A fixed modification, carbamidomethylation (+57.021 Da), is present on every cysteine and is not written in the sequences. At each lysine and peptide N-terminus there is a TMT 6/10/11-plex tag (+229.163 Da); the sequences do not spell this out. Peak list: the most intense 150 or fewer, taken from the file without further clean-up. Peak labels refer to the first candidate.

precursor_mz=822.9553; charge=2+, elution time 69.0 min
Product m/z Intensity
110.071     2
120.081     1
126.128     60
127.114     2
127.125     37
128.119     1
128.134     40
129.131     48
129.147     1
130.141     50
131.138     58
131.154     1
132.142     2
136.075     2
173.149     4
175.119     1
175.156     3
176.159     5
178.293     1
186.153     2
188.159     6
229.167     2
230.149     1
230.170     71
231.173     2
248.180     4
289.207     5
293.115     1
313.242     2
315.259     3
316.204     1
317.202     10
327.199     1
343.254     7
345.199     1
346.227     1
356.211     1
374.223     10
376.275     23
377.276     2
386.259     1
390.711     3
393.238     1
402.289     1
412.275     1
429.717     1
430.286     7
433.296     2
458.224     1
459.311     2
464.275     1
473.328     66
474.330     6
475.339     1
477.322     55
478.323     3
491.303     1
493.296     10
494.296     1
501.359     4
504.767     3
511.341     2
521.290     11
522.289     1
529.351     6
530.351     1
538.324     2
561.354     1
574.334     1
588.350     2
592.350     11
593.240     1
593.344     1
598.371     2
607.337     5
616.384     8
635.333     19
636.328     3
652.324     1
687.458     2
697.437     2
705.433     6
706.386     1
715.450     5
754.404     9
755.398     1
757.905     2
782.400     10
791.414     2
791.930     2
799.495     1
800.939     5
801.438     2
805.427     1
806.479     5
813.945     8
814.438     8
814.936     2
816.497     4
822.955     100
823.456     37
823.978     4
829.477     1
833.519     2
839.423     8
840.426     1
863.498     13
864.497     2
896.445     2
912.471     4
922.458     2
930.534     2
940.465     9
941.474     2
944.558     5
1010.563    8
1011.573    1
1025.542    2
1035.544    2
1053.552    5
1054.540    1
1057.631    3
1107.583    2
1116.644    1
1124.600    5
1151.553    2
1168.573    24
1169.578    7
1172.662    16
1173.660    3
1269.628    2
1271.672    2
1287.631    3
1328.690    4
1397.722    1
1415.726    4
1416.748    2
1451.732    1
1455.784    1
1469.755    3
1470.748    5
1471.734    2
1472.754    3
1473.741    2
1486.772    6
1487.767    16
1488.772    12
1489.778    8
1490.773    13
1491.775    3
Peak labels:
* 376.275 = y1
* 477.322 = y2
* 592.350 = y3
* 705.433 = y4
* 806.479 = y5
* 863.498 = y6
* 1010.563 = y7
* 1124.600 = y8
* 1271.672 = y9
* 1328.690 = y10
* 317.202 = b1
* 374.223 = b2
* 521.290 = b3
* 635.333 = b4
* 782.400 = b5
* 839.423 = b6
* 940.465 = b7
* 1053.552 = b8
* 1168.573 = b9
* 1269.628 = b10
* 459.311 = y2-H2O
* 574.334 = y3-H2O
* 1107.583 = y8-NH3
* 356.211 = b2-H2O
* 922.458 = b7-H2O
* 1035.544 = b8-H2O
* 1151.553 = b9-NH3
* 289.207 = a1
* 346.227 = a2
* 493.296 = a3
* 607.337 = a4
* 754.404 = a5
* 912.471 = a7
* 813.945 = prec-H2O++
* 822.955 = prec++
* 120.081 = imm. F
* 230.170 = tag ion
* 126.128 = reporter ion
* 127.125 = reporter ion
* 128.134 = reporter ion
* 129.131 = reporter ion
* 130.141 = reporter ion
* 131.138 = reporter ion
* 132.142 = reporter ion 13C
* 231.173 = tag ion 13C
* 377.276 = y1 13C
* 478.323 = y2 13C
* 494.296 = a3 13C
* 522.289 = b3 13C
* 823.456 = prec++ 13C
* 840.426 = b6 13C
* 864.497 = y6 13C
* 941.474 = b7 13C
* 1011.573 = y7 13C
* 1169.578 = b9 13C
ID: SGFNFGTLDTK, firm
Theoretical neutral mass: 1643.8925 Da | Precursor mass error: +2.2 ppm | Explained intensity: 70% | Bond coverage: 10 of 10 | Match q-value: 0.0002 | Taxon: Mus musculus | Neutral mass: 1643.896 Da | Order not fixed by the main ion series: none
Looks chimeric with: LSVSVTQLDPK (2+, m/z 823.00): b2 430.286, y2 473.328, b3 529.351, y3 588.350, b4 616.384, b5 715.450, b6 816.497, b7 944.558, y8 1116.644, b9 1172.662

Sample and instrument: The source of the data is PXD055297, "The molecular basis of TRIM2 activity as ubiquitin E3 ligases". Organisms in this study: Homo sapiens and Mus musculus. Experimental condition: method: TMT isobaric labelling, high pH reversed-phase fractionation, nanoLC-MS/MS DDA; fraction: fraction 3. Digestion of the proteins employed trypsin. MS2 fragmentation method: HCD.